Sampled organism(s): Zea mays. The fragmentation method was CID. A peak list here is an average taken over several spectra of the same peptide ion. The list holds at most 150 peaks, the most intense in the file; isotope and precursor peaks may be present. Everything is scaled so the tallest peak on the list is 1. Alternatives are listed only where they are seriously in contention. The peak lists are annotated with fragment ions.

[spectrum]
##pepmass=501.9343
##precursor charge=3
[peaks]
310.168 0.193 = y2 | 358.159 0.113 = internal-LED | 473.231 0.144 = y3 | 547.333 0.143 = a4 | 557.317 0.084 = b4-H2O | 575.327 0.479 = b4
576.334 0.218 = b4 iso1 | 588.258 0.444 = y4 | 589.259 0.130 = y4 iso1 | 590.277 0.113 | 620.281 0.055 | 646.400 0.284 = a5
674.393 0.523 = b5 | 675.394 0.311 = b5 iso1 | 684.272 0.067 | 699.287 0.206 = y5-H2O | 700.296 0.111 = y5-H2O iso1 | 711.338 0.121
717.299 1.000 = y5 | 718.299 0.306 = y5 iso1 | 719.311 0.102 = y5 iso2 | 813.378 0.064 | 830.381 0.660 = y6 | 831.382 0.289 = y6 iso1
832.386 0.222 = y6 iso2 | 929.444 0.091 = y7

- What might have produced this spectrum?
  KFIWVLEDYYK (99%)

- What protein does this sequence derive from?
  Glucose-1-phosphate adenylyltransferase large subunit 2, chloroplastic/amyloplastic (AGP2, P55234), residues 192 to 202.

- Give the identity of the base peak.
  Peak m/z 717.299 -> y5: the last 5 residues (EDYYK), charge 1+.

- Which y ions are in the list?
  y2, y3, y4, y5, y6 and y7.

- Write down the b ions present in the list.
  b4 and b5.